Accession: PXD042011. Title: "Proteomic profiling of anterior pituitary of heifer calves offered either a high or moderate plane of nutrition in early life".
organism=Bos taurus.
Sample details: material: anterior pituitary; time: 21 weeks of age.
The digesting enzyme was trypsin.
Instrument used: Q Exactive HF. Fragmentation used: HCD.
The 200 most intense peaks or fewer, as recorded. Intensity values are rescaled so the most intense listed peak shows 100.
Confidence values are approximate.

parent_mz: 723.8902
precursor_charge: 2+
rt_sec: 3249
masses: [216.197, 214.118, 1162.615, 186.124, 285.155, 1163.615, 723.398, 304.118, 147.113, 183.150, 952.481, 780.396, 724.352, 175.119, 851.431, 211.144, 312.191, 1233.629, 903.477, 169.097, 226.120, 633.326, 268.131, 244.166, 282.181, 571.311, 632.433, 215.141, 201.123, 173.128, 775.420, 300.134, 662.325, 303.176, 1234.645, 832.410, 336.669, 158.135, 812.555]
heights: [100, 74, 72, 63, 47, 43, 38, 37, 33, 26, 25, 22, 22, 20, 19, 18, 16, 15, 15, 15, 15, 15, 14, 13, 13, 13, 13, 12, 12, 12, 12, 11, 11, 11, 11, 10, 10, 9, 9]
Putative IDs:
1. NVAPLTAFTTQQR, probability 0.99
Chemical formula: C63H103N19O20 | Calculated mass: 1445.7627 Da | Error: +2.2 ppm | Intensity explained: 54% | Bond coverage: 8 of 12 | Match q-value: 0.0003 | Protein's organism: Bos taurus | Neutral mass: 1445.766 Da
Assignments: 175.119 -> y1 +R, 303.176 -> y2 +Q, 633.326 -> y5 +TTQ, 780.396 -> y6 +F, 851.431 -> y7 +A, 952.481 -> y8 +T, 1162.615 -> y10 +PL, 214.118 -> b2 +NV, 285.155 -> b3 +A, 268.131 -> b3-NH3, 186.124 -> a2, 169.097 -> internal AP, 183.150 -> internal PL-CO, 211.144 -> internal PL, 282.181 -> internal APL, 312.191 -> internal PLT, 1163.615 -> y10 M+1